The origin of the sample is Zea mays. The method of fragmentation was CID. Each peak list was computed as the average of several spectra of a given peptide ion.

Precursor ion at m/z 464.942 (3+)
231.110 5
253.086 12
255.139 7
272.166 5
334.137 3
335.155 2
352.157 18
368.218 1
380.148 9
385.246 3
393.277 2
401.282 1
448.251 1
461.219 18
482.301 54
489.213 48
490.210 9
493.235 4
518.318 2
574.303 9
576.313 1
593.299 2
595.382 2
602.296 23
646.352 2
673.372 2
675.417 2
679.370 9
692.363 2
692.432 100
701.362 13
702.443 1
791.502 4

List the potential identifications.
#1 HDVHLVPLPLPR (confidence 0.99)

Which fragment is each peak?
253.086 b2+, 255.139 y2-NH3+, 272.166 y2+, 352.157 b3+, 368.218 y3-NH3+, 385.246 y3+, 461.219 a4+, 482.301 y4+, 489.213 b4+, 490.210 b4+ isotope, 518.318 internal PLPLP, 574.303 a5+, 595.382 y5+, 602.296 b5+, 673.372 a6+, 675.417 y6-NH3+, 692.432 y6+, 701.362 b6+, 791.502 y7+